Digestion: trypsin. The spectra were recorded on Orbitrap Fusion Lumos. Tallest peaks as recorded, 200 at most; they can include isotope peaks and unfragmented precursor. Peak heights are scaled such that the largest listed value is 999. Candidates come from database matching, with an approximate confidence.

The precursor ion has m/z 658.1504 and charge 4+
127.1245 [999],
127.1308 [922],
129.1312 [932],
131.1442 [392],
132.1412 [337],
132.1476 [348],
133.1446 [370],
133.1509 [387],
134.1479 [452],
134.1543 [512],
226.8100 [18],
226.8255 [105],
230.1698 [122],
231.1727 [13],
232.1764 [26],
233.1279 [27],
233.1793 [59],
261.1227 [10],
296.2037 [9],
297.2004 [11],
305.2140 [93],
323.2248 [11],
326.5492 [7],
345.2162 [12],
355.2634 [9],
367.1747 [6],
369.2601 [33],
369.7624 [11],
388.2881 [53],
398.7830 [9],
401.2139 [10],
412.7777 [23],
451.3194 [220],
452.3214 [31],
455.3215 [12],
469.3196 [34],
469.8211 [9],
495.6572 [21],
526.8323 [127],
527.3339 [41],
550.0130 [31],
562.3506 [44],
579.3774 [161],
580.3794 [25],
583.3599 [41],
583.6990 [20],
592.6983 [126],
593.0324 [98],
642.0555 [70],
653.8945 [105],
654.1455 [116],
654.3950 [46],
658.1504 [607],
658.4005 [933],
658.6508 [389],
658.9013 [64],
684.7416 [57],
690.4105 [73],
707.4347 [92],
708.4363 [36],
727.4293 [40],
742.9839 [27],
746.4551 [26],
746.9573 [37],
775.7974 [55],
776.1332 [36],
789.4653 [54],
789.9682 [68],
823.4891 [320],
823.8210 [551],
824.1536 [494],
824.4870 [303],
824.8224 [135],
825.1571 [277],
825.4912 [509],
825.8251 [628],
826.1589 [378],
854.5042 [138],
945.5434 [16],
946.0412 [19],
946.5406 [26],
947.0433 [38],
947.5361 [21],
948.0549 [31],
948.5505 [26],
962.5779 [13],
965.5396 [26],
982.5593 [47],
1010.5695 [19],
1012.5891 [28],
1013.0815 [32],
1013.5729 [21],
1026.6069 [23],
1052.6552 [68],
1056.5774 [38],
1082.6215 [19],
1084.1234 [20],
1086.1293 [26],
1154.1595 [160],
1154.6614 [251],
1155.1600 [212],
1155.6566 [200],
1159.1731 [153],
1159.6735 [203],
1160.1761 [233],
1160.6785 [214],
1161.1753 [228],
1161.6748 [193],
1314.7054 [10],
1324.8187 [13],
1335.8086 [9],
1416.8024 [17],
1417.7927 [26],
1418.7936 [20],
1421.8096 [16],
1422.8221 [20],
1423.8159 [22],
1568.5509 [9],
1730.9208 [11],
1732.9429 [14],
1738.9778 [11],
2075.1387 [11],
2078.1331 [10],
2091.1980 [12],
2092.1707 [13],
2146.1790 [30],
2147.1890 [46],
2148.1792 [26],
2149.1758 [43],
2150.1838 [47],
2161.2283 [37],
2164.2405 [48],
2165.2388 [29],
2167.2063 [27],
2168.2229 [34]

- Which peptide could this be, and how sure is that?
  (tmtpro)-K(tmtpro)SIDK(tmtpro)YQFQQK(tmtpro) [0.99]

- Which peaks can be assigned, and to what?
  451.3194 y1 | 579.3774 y2 | 707.4347 y3 | 854.5042 y4 | 982.5593 y5 | 789.4653 y7^2 | 947.0433 y10^2 | 369.2601 b1^2 | 412.7777 b2^2 | 469.3196 b3^2 | 1052.6552 b4 | 526.8323 b4^2 | 742.9839 b5^2 | 495.6572 b5^3 | 550.0130 b6^3 | 592.6983 b7^3 | 562.3506 y2-NH3 | 690.4105 y3-NH3 | 965.5396 y5-NH3 | 653.8945 prec-NH3^4 | 658.1504 prec^4 | 824.4870 internal IDK(tmtpro)Y | 305.2140 cleaved tag | 127.1245 tag reporter | 127.1308 tag reporter | 129.1312 tag reporter | 131.1442 tag reporter | 132.1412 tag reporter | 132.1476 tag reporter | 133.1446 tag reporter | 133.1509 tag reporter | 134.1479 tag reporter | 134.1543 tag reporter | 369.7624 b1^2+i | 452.3214 y1+i | 469.8211 b3^2+i | 527.3339 b4^2+i | 580.3794 y2+i | 593.0324 b7^3+i | 654.1455 prec-NH3^4+i | 654.3950 prec-NH3^4+2i | 658.4005 prec^4+i | 658.6508 prec^4+2i | 658.9013 prec^4+3i | 708.4363 y3+i | 789.9682 y7^2+i

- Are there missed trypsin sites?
  After K1 and K5; 2 in total.